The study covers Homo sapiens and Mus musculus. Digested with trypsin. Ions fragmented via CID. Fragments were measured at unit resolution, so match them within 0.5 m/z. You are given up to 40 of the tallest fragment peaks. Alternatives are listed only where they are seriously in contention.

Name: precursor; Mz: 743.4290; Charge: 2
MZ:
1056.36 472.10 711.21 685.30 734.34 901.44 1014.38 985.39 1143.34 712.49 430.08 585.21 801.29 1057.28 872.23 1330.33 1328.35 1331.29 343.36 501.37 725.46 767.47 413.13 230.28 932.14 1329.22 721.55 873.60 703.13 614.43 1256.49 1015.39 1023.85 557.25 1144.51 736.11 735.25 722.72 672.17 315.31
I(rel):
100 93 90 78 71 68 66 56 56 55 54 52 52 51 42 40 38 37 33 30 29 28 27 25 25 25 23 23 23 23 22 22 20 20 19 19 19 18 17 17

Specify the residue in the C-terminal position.
Arginine, i.e. R.

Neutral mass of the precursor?
In daltons, 1484.843, from (m/z − 1.00728) × 2.

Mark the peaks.
  430.08 y_4
  501.37 y_5 +A
  614.43 y_6 +L
  685.30 y_7 +A
  901.44 y_9 +SE
  1014.38 y_10 +I
  1143.34 y_11 +E
  472.10 b_2 +(tmt)-LE
  585.21 b_3 +I
  672.17 b_4 +S
  801.29 b_5 +E
  872.23 b_6 +A
  985.39 b_7 +L
  1056.36 b_8 +A
  413.13 y_4-NH3
  557.25 a_3
  343.36 y_7++ or b_1
  734.34 precursor-H2O++
  1015.39 y_10 13C
  1057.28 b_8 13C
  1144.51 y_11 13C

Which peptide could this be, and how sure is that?
- (tmt)-LEISEALAPGTR [99%]